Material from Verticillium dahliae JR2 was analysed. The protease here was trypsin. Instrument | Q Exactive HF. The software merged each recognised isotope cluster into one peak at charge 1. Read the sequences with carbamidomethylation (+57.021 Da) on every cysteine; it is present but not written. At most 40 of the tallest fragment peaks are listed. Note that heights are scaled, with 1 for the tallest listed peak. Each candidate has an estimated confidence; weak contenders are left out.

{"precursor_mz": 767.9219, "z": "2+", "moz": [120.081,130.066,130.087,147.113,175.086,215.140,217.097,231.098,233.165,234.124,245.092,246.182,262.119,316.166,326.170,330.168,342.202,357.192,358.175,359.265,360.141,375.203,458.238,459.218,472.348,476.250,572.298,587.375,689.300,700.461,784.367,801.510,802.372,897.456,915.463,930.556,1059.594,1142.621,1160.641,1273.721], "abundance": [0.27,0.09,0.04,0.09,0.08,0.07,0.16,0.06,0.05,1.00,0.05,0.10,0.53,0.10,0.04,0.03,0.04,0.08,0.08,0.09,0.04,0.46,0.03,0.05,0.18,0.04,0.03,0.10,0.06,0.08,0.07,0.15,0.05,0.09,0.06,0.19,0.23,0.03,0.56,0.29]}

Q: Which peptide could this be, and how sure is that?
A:
- NFLTEETLDLLVK | 99%

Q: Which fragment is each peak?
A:
m/z 120.08: immonium F
m/z 130.09: y1-17
m/z 147.11: y1
m/z 215.14: internal LT
m/z 231.10: internal TE
m/z 234.12: a2
m/z 245.09: b2-17
m/z 246.18: y2
m/z 262.12: b2
m/z 330.17: internal TLD
m/z 342.20: internal LDL
m/z 357.19: b3-18
m/z 358.18: b3-17
m/z 359.27: y3
m/z 360.14: internal TEE
m/z 375.20: b3
m/z 458.24: b4-18
m/z 472.35: y4
m/z 476.25: b4
m/z 587.38: y5
m/z 700.46: y6
m/z 801.51: y7
m/z 930.56: y8
m/z 1059.59: y9
m/z 1142.62: y10-18
m/z 1160.64: y10
m/z 1273.72: y11

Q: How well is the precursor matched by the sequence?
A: +0.1 ppm, based on a calculated m/z of 767.9218.

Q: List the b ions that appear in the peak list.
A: b2, b3 and b4.

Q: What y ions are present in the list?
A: y1, y2, y3, y4, y5, y6, y7, y8, y9, y10 and y11.

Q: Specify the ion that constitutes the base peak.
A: The annotation at m/z 234.124 is a2, which stands for the first 2 residues (NF), charge 1+, minus CO.